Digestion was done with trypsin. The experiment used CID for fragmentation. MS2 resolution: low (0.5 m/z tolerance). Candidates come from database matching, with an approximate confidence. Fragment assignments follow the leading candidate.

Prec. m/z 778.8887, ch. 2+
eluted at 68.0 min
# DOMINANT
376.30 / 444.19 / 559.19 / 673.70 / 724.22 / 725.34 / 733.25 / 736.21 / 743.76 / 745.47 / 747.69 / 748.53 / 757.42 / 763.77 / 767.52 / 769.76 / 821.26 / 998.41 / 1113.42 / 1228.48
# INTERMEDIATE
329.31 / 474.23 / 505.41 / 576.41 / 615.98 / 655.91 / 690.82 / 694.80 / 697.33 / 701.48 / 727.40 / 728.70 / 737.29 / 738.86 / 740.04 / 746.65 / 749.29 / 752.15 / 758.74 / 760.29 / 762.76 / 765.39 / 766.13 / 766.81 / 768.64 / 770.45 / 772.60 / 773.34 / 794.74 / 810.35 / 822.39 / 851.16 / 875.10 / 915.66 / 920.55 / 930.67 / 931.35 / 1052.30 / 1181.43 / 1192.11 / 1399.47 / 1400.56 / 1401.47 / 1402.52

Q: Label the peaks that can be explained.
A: 329.31 (b1), 376.30 (y1), 444.19 (b2), 559.19 (b3), 576.41 (y3), 736.21 (y4), 737.29 (y4 isotope), 769.76 (precursor-H2O++), 821.26 (b5), 822.39 (b5 isotope), 998.41 (y6), 1052.30 (b7), 1113.42 (y7), 1181.43 (b8), 1228.48 (y8)

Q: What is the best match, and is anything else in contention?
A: [+229.1629]-VDDFDC[+57.0215]AEK[+229.1629] (firm)

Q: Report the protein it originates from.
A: Dual specificity testis-specific protein kinase 1 (Tesk1, O70146), residues 49 to 57.